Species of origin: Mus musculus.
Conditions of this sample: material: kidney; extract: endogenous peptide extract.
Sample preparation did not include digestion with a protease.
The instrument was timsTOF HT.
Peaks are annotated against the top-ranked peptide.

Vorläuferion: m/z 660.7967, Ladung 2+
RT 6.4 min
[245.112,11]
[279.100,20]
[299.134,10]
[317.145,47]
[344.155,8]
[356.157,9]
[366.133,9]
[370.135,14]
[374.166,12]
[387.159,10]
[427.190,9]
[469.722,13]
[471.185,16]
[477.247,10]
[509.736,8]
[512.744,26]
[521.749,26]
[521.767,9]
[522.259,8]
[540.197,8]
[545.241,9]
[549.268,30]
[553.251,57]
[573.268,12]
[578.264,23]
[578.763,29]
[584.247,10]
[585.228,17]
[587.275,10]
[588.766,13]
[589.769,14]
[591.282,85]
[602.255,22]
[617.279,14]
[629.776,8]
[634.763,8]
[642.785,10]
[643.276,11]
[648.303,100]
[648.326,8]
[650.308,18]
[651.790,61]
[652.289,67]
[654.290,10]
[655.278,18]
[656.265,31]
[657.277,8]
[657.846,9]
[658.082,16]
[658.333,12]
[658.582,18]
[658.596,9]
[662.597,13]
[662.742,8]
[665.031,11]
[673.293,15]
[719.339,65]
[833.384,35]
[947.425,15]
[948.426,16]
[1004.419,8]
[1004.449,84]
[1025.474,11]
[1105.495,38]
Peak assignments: y2 = 279.100, b4-H2O = 299.134, b4 = 317.145, int ATGN = 344.155, b5-H2O = 356.157, y3 = 366.133, b5 = 374.166, b11-NH3++ = 469.722, b6-NH3 = 471.185, b12-H2O++ = 512.744, b12++ = 521.749, y11++ = 553.251, y5-H2O = 573.268, b13-H2O++ = 578.264, b13-NH3++ = 578.763, b7-H2O = 584.247, b7-NH3 = 585.228, b13++ = 587.275, y12++ = 588.766, y5 = 591.282, b7 = 602.255, y13++ = 617.279, y6 = 648.303, precursor-H2O++ = 651.790, precursor-NH3++ = 652.289, b8-H2O = 655.278, b8-NH3 = 656.265, b8 = 673.293, y7 = 719.339, y8 = 833.384, y9 = 947.425, y9 isotope = 948.426, y10 = 1004.449, b12-NH3 = 1025.474, y11 = 1105.495
Possible peptides:
- SGATGNNAGPKSME [0.99]
Modified residues: none | Molecular formula: C51H85N17O22S | Calculated monoisotopic mass: 1319.5776 Da | Intensity explained: 76% | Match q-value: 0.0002 | Protein match: Protein NDRG1 (Ndrg1, Q62433) | Measured neutral mass: 1319.579 Da | Residues the ladder does not order: P10-K11